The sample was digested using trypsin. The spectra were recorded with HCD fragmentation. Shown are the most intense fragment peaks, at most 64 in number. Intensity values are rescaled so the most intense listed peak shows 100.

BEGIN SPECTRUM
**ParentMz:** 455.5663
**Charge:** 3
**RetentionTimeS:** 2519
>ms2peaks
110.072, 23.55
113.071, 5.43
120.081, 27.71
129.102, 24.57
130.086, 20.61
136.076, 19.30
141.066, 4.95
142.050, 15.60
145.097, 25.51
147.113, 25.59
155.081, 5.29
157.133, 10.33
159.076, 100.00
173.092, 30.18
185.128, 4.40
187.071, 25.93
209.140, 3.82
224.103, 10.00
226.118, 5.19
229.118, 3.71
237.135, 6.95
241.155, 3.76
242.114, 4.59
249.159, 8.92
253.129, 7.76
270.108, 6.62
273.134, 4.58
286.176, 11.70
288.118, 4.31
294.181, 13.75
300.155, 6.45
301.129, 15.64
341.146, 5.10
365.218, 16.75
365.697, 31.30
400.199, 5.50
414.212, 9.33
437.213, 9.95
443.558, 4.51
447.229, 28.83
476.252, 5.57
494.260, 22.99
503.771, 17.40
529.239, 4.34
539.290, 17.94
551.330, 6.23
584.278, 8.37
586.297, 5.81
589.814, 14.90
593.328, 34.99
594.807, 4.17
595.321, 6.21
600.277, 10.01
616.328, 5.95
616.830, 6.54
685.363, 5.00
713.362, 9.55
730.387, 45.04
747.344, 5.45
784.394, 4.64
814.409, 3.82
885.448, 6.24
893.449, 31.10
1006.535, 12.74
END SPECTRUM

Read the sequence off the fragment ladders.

The 3+ precursor ion, m/z 455.5663, has neutral mass 1363.677 Da.

y ions read from the C-terminal end; the starting point is water plus a proton (19.018):
y1 147.113: +128.095 = K
y2 294.181: +147.068 = F
y3 365.218: +71.037 = A
y4 494.260: +129.042 = E
y5 593.328: +99.068 = V
y6 730.387: +137.059 = H
y7 893.449: +163.062 = Y
y8 1006.535: +113.086 = L/I
Last y -> MH+ (whole peptide): 358.15 = residues not identified by this step

From a start of one proton (1.007), the b ions read from the N-terminal end:
b? 187.071: +186.064 = a gap (could be W, or A + D, or E + G, in either order)
b? 288.118: +101.047 = T

Given the precursor mass, the b ion at 288.118 and the y ion at 1006.535 break bonds that are 71.04 apart: A

Putting the steps together: (186.064 Da)TALYHVEAFK. This is not a full sequence. L stands for leucine or isoleucine, which have the same mass.

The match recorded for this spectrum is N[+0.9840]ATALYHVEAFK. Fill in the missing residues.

Gap 186.064 -> N[+0.9840]A (186.064)
Total: 1363.677 Da calculated, 1363.677 Da from the precursor.

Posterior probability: 99%
Peak assignments:
ion	m/z
immonium H	110.072
immonium F	120.081
y1-H2O	129.102
y1-NH3	130.086
immonium Y	136.076
internal AT-CO	145.097
y1	147.113
internal AT-H2O	155.081
internal AL-CO	157.133
a2	159.076
internal AT	173.092
internal AL	185.128
b2	187.071
internal HV-CO	209.140
internal VE	229.118
internal HV	237.135
b3-H2O	270.108
internal YH-CO	273.134
internal TAL	286.176
b3	288.118
y2	294.181
internal VEA	300.155
internal YH	301.129
b4-H2O	341.146
y3	365.218
y6(2+)	365.697
internal YHV	400.199
internal LYH	414.212
internal HVEA	437.213
y7(2+)	447.229
y4-H2O	476.252
y4	494.260
y8(2+)	503.771
internal YHVE	529.239
y9(2+)	539.290
y10(2+)	589.814
y5	593.328
y11-H2O(2+)	616.328
y11-H2O(2+) M+1	616.830
y6-NH3	713.362
y6	730.387
y7	893.449
y8	1006.535